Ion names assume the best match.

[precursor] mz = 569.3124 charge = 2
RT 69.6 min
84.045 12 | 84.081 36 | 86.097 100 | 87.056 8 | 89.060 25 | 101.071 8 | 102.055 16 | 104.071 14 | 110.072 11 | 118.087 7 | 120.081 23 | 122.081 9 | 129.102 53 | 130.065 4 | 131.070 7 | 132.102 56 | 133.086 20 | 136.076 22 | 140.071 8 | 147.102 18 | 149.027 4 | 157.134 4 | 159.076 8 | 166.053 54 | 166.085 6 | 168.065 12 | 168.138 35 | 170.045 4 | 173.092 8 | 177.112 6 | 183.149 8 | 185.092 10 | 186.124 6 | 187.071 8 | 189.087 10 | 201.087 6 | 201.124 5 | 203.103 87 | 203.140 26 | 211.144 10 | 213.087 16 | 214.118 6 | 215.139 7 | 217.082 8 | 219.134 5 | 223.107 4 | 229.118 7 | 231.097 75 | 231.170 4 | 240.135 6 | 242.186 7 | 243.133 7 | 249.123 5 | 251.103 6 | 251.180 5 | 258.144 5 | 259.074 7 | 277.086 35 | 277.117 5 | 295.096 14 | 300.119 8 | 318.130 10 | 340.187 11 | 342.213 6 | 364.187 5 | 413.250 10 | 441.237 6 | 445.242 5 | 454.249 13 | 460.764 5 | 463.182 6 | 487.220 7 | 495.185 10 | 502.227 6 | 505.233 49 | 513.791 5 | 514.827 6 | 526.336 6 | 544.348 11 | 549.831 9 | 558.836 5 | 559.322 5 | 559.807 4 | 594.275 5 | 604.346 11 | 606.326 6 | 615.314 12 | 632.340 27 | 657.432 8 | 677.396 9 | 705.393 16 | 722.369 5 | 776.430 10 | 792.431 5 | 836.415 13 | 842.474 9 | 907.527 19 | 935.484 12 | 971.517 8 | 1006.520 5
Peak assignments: 132.102: y_1, 203.140: y_2, 544.348: y_5, 657.432: y_6, 907.527: y_8, 231.097: b_2, 318.130: b_3, 594.275: b_5, 722.369: b_6, 836.415: b_7, 935.484: b_8, 1006.520: b_9, 213.087: b_2-H2O, 300.119: b_3-H2O, 463.182: b_4-H2O, 203.103: a_2, 342.213: int. KNV, 364.187: int. SYL, 413.250: int. KNVA, 84.045: Imm-E-H2O, 84.081: Imm-K-NH3, 86.097: Imm-L/I, 87.056: Imm-N, 102.055: Imm-E, 136.076: Imm-Y
Possible sequences:
  TESYLKNVAL (99%)
Mass error: +2.2 ppm; Intensity explained: 41%; Cleavages seen: 8 of 9; Protein: DNA replication complex GINS protein SLD5 (GINS4, Q9BRT9); Protein positions: 137-146; Neutral mass: 1136.610 Da; Stretches of unproven order: T1-E2

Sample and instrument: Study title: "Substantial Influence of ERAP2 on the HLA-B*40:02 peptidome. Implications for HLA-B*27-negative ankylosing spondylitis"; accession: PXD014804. The sample material stems from Homo sapiens. The sample: strain: HMy2.C1R transfected with HLA-B*40:02; material: B lymphoblastoid cells; extract: HLA class I-bound peptides (W6/32 immunoaffinity, acid elution). The peptides were not produced by a protease digestion step. Instrument: Q Exactive, HCD.